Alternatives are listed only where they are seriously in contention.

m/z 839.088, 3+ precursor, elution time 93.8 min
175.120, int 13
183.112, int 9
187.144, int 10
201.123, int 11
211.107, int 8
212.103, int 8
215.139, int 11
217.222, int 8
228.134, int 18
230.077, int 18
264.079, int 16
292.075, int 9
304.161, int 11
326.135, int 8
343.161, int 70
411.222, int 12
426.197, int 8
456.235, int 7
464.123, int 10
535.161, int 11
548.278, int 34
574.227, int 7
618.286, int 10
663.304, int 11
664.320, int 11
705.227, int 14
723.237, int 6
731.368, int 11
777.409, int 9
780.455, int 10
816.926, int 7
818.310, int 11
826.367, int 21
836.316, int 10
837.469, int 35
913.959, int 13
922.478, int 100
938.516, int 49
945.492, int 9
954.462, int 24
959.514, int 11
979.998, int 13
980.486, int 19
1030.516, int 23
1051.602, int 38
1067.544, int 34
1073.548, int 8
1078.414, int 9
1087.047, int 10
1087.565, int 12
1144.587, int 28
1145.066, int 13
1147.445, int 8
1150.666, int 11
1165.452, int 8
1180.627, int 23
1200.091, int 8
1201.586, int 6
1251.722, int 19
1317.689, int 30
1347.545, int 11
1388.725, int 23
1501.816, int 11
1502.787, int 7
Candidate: INDLTDPNMLAHLLKYDSTQGR, strong
PTMs: none
Chemical formula: C108H175N31O36S
Monoisotopic mass: 2514.2537 Da
Share of listed intensity explained: 53%
Bond coverage: 17 of 21
From protein: Glyceraldehyde-3-phosphate dehydrogenase (gapC, Q8DVV3)
Position in protein: 32-53
Precursor neutral mass: 2514.242 Da
Order not shown by the fragments: P7-N8, S18-G21
Marked peaks: y16 2+ (922.478) | b3 (343.161) | y9 (1067.544) | y5 (548.278) | y11 (1317.689) | y8 (954.462) | y18 2+ (1030.516) | y12 (1388.725) | y10 (1180.627) | y7 (826.367) | b2 (228.134) | internal ND (230.077) | y17 2+ (979.998) | y1 (175.120) | y16-NH3 2+ (913.959) | y6 (663.304) | y13 (1501.816) | internal PNMLAH (664.320) | internal LT (215.139) | internal LT-CO (187.144) | y19 2+ (1087.047) | b3-NH3 (326.135) | internal PN (212.103) | b2-NH3 (211.107) | y14 2+ (816.926) | y21 2+ (1201.586)

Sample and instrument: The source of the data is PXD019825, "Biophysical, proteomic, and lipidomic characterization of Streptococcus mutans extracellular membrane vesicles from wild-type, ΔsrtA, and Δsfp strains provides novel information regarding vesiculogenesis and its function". This sample is of Streptococcus mutans serotype C origin. Sample conditions: material: cytoplasmic membrane; medium: Terleckyj defined medium; genotype: sfp deletion. Proteolytic enzyme: trypsin. Instrument: Q Exactive HF.